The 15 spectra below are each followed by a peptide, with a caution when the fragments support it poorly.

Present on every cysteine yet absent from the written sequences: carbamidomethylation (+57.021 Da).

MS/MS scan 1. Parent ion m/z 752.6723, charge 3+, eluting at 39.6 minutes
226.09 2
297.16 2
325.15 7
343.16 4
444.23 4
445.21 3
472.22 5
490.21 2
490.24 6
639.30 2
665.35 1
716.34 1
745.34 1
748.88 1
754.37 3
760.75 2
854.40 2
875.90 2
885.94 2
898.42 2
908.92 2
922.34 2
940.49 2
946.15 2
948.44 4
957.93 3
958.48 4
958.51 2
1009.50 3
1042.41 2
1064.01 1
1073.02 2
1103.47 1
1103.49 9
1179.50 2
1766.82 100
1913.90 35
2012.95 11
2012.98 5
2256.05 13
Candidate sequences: {"ENVFPERPGQPECQFYMK": "90%"}
Error: -8.4 ppm
Labelled peaks:
1766.82,y14+
1913.90,y15+
2012.95,y16+
1064.01,y17++
343.16,b3+
490.24,b4+
716.34,b6+
948.44,y15-H2O++
226.09,b2-H2O+
325.15,b3-H2O+
472.22,b4-H2O+
1009.50,b9-NH3+
2256.05,precursor+
665.35,internal-PERPGQ

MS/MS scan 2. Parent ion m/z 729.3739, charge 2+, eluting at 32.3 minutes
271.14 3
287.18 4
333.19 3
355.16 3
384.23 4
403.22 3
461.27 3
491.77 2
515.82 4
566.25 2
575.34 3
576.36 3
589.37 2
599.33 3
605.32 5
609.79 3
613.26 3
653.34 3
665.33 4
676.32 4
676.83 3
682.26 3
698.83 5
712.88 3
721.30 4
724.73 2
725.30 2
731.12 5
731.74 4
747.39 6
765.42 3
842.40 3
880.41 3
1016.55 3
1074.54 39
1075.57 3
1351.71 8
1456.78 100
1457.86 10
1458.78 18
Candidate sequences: {"NVGIPVCEGAVNTK": "60%"}
Labelled peaks:
461.27,y4+
1074.54,y10+
271.14,b3+
384.23,b4+

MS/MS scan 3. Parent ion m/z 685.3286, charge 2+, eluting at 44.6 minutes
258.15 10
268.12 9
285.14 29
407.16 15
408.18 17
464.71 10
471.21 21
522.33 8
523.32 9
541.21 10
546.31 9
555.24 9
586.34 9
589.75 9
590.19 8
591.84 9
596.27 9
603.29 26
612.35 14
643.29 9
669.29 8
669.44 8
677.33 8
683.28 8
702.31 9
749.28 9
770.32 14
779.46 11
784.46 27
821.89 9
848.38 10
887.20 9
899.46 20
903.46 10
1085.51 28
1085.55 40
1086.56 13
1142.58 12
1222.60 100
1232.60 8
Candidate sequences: {"FHADDYVSFLR": "90%"}
Error: -2.6 ppm
Labelled peaks:
899.46,y7+
1085.51,y9+
1222.60,y10+
285.14,b2+
471.21,b4+
749.28,b6+
848.38,b7+
603.29,y10-NH3++

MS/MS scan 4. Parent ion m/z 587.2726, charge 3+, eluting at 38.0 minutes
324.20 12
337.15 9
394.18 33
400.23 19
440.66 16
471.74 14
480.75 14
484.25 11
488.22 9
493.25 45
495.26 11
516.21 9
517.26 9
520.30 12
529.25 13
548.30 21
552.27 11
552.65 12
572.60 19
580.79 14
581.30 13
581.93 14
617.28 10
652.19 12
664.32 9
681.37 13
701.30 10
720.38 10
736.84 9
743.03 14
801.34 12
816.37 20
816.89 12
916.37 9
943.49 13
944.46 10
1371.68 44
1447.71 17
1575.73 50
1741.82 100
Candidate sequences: {"QLVKDNFDCFVSCK": "90%"}
Error: -6.2 ppm
Labelled peaks:
394.18,y3+
493.25,y4+
816.37,y13++
480.75,b8++
701.30,y11-H2O++
681.37,b6-NH3+
471.74,b8-H2O++

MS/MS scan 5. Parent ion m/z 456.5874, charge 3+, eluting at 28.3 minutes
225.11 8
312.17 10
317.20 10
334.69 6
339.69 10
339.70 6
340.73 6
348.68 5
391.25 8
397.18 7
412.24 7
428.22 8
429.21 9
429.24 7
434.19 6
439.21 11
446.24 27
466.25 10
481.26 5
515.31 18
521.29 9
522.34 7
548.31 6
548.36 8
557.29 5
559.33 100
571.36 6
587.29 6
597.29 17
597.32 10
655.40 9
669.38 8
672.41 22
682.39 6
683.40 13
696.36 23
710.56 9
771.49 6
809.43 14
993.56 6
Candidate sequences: {"HKAEMVILEAAR": "99%"}
Error: +0.9 ppm; Protein match: Coatomer subunit gamma (At4g34450, Q0WW26); Position in protein: 266-277
Labelled peaks:
317.20,y3+
446.24,y4+
559.33,y5+
672.41,y6+
771.49,y7+
466.25,b4+
597.29,b5+
696.36,b6+
348.68,b6++
809.43,b7+
597.32,b11++
428.22,y4-H2O+
429.21,y4-NH3+
225.11,b4-NH3++

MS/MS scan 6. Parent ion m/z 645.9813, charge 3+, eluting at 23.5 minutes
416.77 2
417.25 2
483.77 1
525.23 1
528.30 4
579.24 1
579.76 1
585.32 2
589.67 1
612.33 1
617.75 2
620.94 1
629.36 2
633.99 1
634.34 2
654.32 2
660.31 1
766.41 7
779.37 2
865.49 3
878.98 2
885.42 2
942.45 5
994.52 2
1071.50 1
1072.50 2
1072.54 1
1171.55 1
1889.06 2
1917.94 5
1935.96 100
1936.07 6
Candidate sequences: {"RNASVTHVEYCTTLER": "90%"}
Error: -2.5 ppm
Labelled peaks:
417.25,y3+
779.37,y6+
942.45,y7+
1071.50,y8+
654.32,y10++
528.30,b5+
766.41,b7+
865.49,b8+
994.52,b9+
1935.96,precursor+

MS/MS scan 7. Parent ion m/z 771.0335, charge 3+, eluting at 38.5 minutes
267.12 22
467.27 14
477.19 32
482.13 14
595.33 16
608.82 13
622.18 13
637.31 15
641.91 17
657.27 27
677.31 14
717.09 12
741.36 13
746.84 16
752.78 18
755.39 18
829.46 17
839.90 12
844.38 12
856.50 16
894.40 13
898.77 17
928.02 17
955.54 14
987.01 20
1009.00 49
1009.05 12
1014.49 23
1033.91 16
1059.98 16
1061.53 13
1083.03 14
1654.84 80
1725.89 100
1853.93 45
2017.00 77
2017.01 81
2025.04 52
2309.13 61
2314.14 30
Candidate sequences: {"MYYQAPSEFGFGKNGEMVKK": "90%"}
Error: -1.1 ppm
Labelled peaks:
467.27,y8++
1654.84,y15+
1725.89,y16+
1853.93,y17+
2017.00,y18+
1009.00,y18++
657.27,b5+
267.12,a2+

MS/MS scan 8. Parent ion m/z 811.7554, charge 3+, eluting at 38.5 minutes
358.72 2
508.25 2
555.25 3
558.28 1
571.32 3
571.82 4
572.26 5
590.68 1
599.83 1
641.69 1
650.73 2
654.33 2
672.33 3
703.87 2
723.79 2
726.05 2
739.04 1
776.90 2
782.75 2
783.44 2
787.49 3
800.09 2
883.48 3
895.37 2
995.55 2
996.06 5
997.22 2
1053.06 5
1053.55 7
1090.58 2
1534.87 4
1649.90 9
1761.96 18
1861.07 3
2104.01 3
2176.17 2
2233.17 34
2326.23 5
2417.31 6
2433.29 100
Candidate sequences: {"SLGADEVLDYKTPEGAALKSPSGK": "60%"}
Labelled peaks:
358.72,y7++
787.49,y8+
571.32,y12++
1761.96,y17+
995.55,y19++
1053.06,y20++
2176.17,y21+
726.05,y21+++
2233.17,y22+
782.75,y23+++
672.33,b7+
555.25,b6-H2O+
2433.29,precursor+
571.82,y12++ isotope
996.06,y19++ isotope

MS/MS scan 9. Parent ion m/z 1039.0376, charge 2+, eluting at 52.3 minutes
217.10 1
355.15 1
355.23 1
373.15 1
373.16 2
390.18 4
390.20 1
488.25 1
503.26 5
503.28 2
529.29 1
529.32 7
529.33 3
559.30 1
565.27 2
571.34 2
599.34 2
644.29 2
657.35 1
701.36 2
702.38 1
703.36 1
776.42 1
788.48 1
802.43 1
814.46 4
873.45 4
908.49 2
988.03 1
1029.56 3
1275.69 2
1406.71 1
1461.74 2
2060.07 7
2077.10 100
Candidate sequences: {"NFQILGEAYQVLGDPEKR": "99%"}
Error: -1.6 ppm; Protein match: (thale cress) hypothetical protein (At4g39150, A0A384LIF6); Position in protein: 47-64
Labelled peaks:
529.32,y4+
701.36,y6+
814.46,y7+
1275.69,y11+
1461.74,y13+
908.49,y16++
390.18,b3+
503.26,b4+
802.43,b7+
873.45,b8+
373.15,b3-NH3+
2077.10,precursor+

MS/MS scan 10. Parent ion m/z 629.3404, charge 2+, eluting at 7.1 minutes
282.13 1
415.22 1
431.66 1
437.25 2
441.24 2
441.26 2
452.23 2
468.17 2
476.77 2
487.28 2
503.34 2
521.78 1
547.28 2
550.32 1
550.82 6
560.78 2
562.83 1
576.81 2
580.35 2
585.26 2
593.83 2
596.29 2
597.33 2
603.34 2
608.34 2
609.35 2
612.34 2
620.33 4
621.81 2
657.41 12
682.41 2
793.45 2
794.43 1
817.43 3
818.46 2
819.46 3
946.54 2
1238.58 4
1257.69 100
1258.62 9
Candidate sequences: {"ASGPKCPVTGKR": "60%"}
Labelled peaks:
657.41,y6+
817.43,y7+
441.24,b5+
620.33,precursor-H2O++

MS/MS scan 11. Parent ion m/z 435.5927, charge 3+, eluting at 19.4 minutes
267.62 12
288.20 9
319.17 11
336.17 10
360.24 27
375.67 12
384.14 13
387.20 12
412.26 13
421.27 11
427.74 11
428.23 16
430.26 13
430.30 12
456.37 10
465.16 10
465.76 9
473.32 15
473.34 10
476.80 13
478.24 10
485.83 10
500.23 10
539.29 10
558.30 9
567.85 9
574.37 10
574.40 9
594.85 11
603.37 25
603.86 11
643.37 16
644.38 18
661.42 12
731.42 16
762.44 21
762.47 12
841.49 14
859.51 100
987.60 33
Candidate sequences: {"VAFKPTSTIGRK": "99%"}
Error: -3.8 ppm
Labelled peaks:
360.24,y3+
473.32,y4+
574.37,y5+
661.42,y6+
762.44,y7+
859.51,y8+
430.26,y8++
987.60,y9+
567.85,y10++
644.38,b6+
731.42,b7+
841.49,y8-H2O+
594.85,y11-NH3++

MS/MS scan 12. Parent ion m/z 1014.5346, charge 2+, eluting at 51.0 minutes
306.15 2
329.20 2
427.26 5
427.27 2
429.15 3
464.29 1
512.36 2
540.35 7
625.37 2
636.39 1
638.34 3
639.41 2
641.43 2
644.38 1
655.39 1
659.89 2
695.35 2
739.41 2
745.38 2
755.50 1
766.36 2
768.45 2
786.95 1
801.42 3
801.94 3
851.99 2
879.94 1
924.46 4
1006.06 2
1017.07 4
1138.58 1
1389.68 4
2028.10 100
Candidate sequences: {"DLVVLVGGHTIGTAGCGVFR": "90%"}
Error: -3.7 ppm
Labelled peaks:
1138.58,y11+
1389.68,y14+
695.35,y14++
801.42,y16++
427.26,b4+
540.35,b5+
639.41,b6+

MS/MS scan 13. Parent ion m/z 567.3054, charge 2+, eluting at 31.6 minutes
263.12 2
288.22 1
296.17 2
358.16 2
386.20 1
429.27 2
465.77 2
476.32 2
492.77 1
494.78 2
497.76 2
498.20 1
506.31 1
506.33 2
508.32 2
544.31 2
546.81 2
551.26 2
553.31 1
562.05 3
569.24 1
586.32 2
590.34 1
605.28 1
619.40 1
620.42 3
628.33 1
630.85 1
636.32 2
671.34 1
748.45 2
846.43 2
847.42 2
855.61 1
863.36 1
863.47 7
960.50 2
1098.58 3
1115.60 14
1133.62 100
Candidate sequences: {"NRDELAFIR": "90%"}
Error: -2.3 ppm
Labelled peaks:
506.31,y4+
619.40,y5+
863.47,y7+
846.43,b7+
498.20,b4-NH3+

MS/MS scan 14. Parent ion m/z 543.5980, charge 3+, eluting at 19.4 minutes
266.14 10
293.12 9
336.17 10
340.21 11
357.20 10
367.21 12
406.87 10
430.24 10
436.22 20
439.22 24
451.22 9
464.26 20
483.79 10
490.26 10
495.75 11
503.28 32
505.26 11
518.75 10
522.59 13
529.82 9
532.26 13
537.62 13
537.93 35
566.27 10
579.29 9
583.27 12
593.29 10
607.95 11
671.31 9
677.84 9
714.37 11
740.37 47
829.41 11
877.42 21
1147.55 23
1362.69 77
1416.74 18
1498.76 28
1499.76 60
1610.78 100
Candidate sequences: {"EHDIEKHFEPYGK": "90%"}
Error: +5.6 ppm
Labelled peaks:
367.21,y3+
464.26,y4+
593.29,y5+
740.37,y6+
877.42,y7+
439.22,y7++
1362.69,y11+
1499.76,y12+
518.75,b8++
583.27,b9++
537.93,precursor-NH3+++

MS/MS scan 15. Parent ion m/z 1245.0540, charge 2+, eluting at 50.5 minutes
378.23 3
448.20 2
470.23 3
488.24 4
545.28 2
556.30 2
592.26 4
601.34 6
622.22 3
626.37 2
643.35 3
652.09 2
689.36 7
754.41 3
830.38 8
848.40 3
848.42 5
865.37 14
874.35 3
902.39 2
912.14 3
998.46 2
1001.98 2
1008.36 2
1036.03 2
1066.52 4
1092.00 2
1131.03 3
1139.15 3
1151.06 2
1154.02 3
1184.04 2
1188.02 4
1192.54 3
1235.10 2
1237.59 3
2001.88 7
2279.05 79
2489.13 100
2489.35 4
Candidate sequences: {"TSDALLSCPACFTTVCLECQR": "60%"}
Labelled peaks:
592.26,y4+
865.37,y6+
2001.88,y16+
488.24,b5+
848.40,b8+
470.23,b5-H2O+
830.38,b8-H2O+

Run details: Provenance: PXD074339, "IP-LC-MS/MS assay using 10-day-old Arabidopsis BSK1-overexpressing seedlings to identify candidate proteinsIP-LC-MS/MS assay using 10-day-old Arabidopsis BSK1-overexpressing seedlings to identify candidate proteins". The origin of the sample is Arabidopsis thaliana. Peptides were produced with trypsin as the protease. Mass spectrometer: timsTOF Pro. Fragmentation method: CID.